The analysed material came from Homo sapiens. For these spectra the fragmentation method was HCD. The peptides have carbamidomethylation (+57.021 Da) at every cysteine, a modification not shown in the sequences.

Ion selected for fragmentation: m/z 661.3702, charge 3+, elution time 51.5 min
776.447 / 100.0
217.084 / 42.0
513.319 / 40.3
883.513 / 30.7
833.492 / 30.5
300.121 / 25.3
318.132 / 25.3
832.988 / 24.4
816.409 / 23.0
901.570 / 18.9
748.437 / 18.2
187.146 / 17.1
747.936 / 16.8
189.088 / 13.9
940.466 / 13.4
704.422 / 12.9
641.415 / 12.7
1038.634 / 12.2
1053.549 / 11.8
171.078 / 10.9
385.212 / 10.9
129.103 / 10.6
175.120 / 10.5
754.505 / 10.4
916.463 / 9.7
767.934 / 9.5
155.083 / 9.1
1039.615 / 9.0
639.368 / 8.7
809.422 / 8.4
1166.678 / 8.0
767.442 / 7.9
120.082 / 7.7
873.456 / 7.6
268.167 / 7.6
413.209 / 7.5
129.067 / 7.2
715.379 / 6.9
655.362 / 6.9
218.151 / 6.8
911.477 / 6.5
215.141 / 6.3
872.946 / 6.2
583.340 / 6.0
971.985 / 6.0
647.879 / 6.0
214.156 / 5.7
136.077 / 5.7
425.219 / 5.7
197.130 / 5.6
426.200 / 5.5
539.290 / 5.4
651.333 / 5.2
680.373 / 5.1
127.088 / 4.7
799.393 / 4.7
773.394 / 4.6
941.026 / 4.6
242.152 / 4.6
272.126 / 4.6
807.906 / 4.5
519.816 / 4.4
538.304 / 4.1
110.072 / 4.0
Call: TDTLGSIQQHFLKPLQR
Confidence: 99%
Other candidates: none found
Elemental formula: C88H144N26O26
Calculated mass: 1981.0745 Da
Share of listed intensity explained: 74%
From protein: Proto-oncogene vav (VAV1, P15498)
Organism: Homo sapiens
Residues whose order the peaks leave open: P14-Q16
Fragment matches:
mz,ion
175.120,y_1
513.319,y_4
641.415,y_5
754.505,y_6
901.570,y_7
1038.634,y_8
519.816,y_8^2
1166.678,y_9
647.879,y_10^2
704.422,y_11^2
747.936,y_12^2
776.447,y_13^2
832.988,y_14^2
883.513,y_15^2
941.026,y_16^2
217.084,b_2
318.132,b_3
816.409,b_8
639.368,y_10-NH3^2
767.442,y_13-H2O^2
767.934,y_13-NH3^2
300.121,b_3-H2O
413.209,b_4-H2O
799.393,b_8-NH3
189.088,a_2
655.362,p-H2O^3
187.146,internal TL-CO
197.130,internal TL-H2O
214.156,internal IQ-CO
215.141,internal TL
242.152,internal IQ
110.072,immonium H
120.082,immonium F
748.437,y_12^2 isotope
833.492,y_14^2 isotope